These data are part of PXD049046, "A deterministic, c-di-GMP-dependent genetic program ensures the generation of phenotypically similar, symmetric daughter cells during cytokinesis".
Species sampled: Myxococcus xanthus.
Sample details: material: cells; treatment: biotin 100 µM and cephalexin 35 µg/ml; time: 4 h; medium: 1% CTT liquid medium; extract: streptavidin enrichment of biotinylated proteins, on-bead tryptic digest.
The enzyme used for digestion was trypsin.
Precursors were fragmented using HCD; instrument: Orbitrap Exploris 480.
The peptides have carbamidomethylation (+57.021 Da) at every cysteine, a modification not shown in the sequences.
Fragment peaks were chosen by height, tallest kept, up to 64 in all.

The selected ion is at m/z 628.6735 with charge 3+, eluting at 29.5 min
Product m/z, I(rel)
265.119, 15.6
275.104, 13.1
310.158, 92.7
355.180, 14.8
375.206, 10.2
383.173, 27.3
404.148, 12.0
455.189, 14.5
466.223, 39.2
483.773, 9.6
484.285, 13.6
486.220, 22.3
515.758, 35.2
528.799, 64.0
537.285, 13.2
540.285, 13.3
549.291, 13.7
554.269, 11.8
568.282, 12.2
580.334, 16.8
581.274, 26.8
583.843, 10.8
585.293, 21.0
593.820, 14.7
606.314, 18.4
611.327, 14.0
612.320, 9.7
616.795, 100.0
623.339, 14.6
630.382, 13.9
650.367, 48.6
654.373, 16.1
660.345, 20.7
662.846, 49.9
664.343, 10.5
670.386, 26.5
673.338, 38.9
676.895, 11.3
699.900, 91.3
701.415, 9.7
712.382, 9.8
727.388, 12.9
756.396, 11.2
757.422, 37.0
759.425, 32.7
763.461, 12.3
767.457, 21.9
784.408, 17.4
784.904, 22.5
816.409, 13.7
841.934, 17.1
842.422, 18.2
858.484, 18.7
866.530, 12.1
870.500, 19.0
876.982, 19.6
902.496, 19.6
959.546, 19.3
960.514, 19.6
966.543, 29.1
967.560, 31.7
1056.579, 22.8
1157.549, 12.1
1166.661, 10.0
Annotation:
ion	m/z
y9^2+	537.285
y10^2+	593.820
y11^2+	650.367
y12^2+	699.900
y13^2+	876.982
b2	486.220
b3	585.293
b6	967.560
b6^2+	484.285
b8^2+	606.314
b9^2+	662.846
b10^2+	727.388
b11^2+	784.408
b7-NH3^2+	540.285
b11^2+ 13C	784.904
Top hit: MK[+226.0776]VILREDIENLGK
Probability correct: 90%
Chemical formula: C82H142N22O24S2; Theoretical neutral mass: 1883.0009 Da; Explained intensity: 27%; Bonds covered: 10 of 13; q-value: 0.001; From protein: Large ribosomal subunit protein bL9 (rplI, Q1D289); Position in protein: 1-14; Taxon: Myxococcus xanthus; Residues the ladder does not order: E7-D8, L12-K14